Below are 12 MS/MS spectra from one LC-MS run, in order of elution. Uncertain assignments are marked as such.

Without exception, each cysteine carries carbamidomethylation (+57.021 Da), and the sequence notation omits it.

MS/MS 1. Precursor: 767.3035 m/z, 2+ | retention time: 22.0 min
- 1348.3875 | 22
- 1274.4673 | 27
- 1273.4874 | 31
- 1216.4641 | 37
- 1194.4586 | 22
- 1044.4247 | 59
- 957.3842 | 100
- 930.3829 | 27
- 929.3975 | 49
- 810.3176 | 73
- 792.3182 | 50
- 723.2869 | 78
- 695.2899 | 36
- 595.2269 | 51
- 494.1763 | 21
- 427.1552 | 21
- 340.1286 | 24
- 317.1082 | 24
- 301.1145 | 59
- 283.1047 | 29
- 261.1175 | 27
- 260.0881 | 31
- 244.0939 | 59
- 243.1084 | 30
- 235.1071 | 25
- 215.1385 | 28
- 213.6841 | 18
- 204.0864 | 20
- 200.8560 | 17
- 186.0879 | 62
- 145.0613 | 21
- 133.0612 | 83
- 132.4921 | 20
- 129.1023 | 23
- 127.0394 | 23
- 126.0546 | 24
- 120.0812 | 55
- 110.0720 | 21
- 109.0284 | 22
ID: unidentified
Neutral mass: 1532.592 Da

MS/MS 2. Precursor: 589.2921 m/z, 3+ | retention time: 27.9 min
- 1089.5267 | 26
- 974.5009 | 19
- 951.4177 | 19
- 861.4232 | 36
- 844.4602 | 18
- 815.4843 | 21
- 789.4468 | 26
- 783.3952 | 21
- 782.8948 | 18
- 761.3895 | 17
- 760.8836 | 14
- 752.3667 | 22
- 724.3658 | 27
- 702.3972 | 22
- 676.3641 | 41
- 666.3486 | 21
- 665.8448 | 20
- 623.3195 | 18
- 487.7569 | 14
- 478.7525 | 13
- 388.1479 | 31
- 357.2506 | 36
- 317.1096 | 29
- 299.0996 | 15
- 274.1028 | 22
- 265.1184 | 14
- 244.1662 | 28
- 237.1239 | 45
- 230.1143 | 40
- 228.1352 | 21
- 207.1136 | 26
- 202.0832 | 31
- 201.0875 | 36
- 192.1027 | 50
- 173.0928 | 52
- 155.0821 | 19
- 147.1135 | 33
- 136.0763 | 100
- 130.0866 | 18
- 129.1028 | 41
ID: AESFSGNQELCGKPLK selected as M+1
Posterior probability: 90%
Neutral mass: 1764.854 Da (M+1 peak)
Fragment assignments: 147.1135: y1 +K; 357.2506: y3 +PL; 702.3972: y6 +CGK; 815.4843: y7 +L; 665.8448: y12^2+; 782.8948: y14^2+ +SF; 201.0875: b2 +AE; 129.1028: y1-H2O; 130.0866: y1-NH3; 173.0928: a2; 666.3486: y12^2+ iso1; 783.3952: y14^2+ iso1

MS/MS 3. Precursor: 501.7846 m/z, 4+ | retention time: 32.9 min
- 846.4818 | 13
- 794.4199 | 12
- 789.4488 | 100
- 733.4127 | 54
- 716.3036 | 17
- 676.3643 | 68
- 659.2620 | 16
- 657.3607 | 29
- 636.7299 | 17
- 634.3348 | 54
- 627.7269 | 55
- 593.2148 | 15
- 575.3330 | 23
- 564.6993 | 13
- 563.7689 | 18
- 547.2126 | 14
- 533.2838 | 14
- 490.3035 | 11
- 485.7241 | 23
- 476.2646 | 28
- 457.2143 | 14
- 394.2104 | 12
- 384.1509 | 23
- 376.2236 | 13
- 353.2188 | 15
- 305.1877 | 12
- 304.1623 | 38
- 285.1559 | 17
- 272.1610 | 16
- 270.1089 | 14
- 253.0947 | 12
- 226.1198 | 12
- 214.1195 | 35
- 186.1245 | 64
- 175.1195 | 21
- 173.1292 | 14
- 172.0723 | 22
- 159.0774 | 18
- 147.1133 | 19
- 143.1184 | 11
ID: no peptide assigned
Neutral mass: 2003.109 Da

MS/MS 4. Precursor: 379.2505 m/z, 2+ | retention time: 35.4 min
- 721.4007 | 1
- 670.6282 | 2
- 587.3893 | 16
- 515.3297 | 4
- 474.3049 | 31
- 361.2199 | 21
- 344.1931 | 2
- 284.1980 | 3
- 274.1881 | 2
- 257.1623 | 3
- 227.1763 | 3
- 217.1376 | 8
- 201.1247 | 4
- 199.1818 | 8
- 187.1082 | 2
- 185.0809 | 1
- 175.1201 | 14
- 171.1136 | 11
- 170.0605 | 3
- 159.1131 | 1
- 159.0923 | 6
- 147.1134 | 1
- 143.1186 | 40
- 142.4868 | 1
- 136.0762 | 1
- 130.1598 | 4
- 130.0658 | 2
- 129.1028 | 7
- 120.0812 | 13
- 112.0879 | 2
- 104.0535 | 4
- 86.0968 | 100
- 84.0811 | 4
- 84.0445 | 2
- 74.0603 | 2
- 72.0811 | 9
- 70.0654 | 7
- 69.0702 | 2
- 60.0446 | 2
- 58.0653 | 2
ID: GLILSVR
Posterior probability: 80%
Neutral mass: 756.486 Da
Fragment assignments: 175.1201: y1 +R; 274.1881: y2 +V; 361.2199: y3 +S; 474.3049: y4 +L; 587.3893: y5 +I; 171.1136: b2 +GL; 284.1980: b3 +I; 257.1623: y2-NH3; 344.1931: y3-NH3; 143.1186: a2; 159.1131: SV-CO internal; 187.1082: SV internal; 199.1818: LI-CO internal; 201.1247: LS internal; 227.1763: LI internal; 60.0446: S immonium; 72.0811: V immonium; 86.0968: L/I immonium; 112.0879: R-NH3 immonium

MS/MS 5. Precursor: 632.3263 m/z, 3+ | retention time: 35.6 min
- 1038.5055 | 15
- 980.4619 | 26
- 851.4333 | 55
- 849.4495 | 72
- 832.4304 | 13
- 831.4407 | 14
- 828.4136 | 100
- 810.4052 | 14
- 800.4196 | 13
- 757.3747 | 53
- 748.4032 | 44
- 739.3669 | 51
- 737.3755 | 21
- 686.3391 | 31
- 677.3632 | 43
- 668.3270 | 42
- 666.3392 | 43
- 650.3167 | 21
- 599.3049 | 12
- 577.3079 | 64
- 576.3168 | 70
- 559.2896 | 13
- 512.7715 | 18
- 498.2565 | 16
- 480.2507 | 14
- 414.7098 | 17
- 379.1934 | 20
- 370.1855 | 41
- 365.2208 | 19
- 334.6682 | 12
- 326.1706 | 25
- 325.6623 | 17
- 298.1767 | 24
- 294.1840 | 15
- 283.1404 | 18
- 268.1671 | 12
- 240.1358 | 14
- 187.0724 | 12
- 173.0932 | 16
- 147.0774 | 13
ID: no confident match
Neutral mass: 1893.957 Da

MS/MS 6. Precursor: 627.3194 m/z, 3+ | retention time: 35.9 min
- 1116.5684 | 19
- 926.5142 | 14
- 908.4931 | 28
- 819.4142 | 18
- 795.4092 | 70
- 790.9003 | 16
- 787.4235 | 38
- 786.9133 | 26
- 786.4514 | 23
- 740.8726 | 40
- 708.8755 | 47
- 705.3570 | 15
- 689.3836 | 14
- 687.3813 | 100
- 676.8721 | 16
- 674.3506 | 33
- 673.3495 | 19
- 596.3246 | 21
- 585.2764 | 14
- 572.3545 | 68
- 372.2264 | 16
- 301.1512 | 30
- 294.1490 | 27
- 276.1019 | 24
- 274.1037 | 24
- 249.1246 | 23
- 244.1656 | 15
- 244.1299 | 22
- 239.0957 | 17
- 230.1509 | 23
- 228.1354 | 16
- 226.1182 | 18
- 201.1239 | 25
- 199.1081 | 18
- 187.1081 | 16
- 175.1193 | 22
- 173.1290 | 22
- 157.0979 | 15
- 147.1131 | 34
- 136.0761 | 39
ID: SGVGVASMGVM[+15.9949]RPELVM[+15.9949]K
Posterior probability: 65%
Not ruled out: SGVGVASM[+15.9949]GVMRPELVM[+15.9949]K (25%)
These differ only in where the modification sits.
Neutral mass: 1878.936 Da
Fragment assignments for the leading candidate: 147.1131: y1 +K; 294.1490: y2 +M[+15.9949]; 705.3570: y12^2+; 740.8726: y13^2+ +A; 244.1299: b3 +SGV; 301.1512: b4 +G; 230.1509: y2-CH4SO; 673.3495: y12-CH4SO^2+; 708.8755: y13-CH4SO^2+; 226.1182: b3-H2O; 228.1354: GVA internal; 276.1019: SMG internal

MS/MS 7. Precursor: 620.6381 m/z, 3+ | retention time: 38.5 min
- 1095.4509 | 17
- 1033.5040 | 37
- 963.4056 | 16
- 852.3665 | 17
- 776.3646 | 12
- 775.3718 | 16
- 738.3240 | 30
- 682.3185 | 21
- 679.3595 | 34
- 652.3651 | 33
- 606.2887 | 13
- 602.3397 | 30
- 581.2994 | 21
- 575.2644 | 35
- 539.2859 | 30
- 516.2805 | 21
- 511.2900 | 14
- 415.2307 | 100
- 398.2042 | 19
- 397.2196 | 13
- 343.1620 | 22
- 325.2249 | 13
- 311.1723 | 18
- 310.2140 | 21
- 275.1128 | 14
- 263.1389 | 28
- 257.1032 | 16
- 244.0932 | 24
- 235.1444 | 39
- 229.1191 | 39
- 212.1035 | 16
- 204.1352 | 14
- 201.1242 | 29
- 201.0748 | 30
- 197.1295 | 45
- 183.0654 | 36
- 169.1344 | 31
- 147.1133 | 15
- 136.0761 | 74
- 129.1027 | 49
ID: none found
Neutral mass: 1858.892 Da

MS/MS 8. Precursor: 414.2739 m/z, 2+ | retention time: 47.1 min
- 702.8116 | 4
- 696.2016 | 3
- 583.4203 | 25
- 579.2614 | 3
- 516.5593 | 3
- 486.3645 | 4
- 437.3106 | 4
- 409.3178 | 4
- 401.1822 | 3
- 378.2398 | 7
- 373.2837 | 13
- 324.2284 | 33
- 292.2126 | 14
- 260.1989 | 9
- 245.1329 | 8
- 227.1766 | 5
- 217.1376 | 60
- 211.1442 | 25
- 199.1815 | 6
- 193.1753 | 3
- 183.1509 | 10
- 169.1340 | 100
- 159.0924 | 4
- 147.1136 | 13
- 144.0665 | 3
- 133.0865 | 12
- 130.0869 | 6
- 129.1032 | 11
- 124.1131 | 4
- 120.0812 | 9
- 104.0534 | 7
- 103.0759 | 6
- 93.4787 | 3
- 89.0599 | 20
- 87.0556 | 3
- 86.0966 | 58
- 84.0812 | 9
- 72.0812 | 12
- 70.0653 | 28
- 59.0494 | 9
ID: LMPLLLK
Posterior probability: 90%
Neutral mass: 826.533 Da
Fragment assignments: 147.1136: y1 +K; 260.1989: y2 +L; 373.2837: y3 +L; 486.3645: y4 +L; 583.4203: y5 +P; 292.2126: y5^2+; 245.1329: b2 +LM; 129.1032: y1-H2O; 130.0869: y1-NH3; 217.1376: a2; 183.1509: PL-CO internal; 199.1815: LL-CO internal; 211.1442: PL internal; 227.1766: LL internal; 324.2284: PLL internal; 437.3106: PLLL internal; 70.0653: P immonium; 84.0812: K-NH3 immonium; 86.0966: L/I immonium; 104.0534: M immonium

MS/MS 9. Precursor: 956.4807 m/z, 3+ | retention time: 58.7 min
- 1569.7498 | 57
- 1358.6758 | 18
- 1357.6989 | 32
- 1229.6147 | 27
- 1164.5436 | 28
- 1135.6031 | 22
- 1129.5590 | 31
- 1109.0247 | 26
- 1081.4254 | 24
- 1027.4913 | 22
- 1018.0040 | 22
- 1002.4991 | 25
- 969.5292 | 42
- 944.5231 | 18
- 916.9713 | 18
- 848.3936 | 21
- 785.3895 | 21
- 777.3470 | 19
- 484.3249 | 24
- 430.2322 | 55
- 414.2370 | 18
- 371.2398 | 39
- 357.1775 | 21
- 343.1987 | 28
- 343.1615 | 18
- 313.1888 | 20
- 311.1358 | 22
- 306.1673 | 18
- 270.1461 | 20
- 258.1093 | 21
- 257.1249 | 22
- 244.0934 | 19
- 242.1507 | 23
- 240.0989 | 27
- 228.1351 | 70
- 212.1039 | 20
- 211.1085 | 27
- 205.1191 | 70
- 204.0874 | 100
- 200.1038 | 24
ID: unknown
Neutral mass: 2866.420 Da

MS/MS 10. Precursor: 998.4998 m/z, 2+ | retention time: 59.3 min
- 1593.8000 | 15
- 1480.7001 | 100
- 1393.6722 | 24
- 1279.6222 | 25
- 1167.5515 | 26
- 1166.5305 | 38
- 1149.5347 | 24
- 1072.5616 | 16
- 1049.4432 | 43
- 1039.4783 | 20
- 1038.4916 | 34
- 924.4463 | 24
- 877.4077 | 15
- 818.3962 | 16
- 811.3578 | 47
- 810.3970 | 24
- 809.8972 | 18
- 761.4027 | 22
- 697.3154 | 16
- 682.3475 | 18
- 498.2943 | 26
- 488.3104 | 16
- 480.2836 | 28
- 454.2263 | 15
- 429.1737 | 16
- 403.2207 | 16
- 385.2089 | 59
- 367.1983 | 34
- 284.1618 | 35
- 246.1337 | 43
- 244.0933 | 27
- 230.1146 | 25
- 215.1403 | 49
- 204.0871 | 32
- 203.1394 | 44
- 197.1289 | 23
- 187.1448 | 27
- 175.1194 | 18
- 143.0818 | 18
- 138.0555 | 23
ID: unidentified
Neutral mass: 1994.985 Da

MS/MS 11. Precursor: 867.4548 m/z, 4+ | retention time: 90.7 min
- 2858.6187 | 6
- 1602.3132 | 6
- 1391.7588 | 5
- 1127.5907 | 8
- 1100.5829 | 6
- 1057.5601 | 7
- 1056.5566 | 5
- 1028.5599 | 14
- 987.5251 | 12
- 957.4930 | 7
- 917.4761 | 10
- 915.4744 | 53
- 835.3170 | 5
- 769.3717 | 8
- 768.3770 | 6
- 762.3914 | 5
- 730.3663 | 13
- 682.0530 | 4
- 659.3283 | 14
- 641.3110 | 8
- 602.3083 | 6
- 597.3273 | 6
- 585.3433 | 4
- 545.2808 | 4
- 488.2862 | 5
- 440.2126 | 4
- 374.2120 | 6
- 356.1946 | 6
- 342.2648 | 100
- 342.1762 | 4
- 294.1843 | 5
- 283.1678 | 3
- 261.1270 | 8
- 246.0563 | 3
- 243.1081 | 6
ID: IM[+15.9949]LITVGNEILMSNDPNLVNQLLPAMQNVQK
Posterior probability: 90%
Neutral mass: 3465.790 Da
Fragment assignments: 488.2862: y4; 915.4744: y8; 1028.5599: y9 +L; 1127.5907: y20^2+; 261.1270: b2 +IM[+15.9949]; 374.2120: b3 +L; 987.5251: b9; 730.3663: y6-NH3; 356.1946: b3-H2O; 342.1762: VNQ internal; 440.2126: DPNL internal; 641.3110: PAMQNV internal
Apparently also in the isolation window: TVSCADILTIAAQQAVNLAGGPSWR/3 at m/z 867.12, with 545.2808: y4; 602.3083: y5; 659.3283: y6; 957.4930: y9; 1056.5566: y10

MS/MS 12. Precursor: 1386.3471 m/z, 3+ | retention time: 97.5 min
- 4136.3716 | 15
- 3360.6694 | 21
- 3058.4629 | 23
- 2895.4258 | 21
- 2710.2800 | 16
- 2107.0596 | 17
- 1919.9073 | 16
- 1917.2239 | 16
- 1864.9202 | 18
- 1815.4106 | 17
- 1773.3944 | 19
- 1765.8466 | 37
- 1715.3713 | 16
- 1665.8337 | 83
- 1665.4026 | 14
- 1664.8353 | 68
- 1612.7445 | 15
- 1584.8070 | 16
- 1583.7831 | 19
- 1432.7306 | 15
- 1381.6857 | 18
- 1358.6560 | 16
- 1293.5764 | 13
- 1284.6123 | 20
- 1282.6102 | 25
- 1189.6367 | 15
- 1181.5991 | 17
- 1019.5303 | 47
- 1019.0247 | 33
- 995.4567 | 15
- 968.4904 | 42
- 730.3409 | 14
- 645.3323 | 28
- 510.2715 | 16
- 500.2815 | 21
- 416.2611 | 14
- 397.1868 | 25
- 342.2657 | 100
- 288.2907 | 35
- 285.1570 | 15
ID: SGVGGGISDVYGEDSATLDQLVTPWVTSVASGYTLMRDPR
Posterior probability: 60%
Neutral mass: 4156.019 Da
Fragment assignments: 968.4904: y17^2+; 1019.0247: y18^2+ +T; 1432.7306: y26^2+; 1664.8353: y30^2+; 1815.4106: y33^2+ +SDV; 730.3409: b9; 1293.5764: b14; 1919.9073: y36-H2O^2+; 397.1868: b6-H2O; 510.2715: b7-H2O; 285.1570: GGGI internal; 1019.5303: y18^2+ iso1

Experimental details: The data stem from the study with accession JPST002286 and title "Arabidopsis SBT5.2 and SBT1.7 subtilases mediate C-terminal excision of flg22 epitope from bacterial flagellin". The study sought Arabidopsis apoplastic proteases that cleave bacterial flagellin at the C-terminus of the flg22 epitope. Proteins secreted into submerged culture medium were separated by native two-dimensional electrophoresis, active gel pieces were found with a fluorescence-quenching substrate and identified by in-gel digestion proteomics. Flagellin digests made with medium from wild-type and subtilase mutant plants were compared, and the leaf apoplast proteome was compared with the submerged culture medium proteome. Experimental condition: organism: Arabidopsis thaliana; strain: Columbia; material: submerged culture medium; genotype: wild type; medium: B5 liquid medium with 1% sucrose; extract: Lys-C/trypsin digest. Protease: trypsin. Note that the data were acquired on Q Exactive with HCD fragmentation.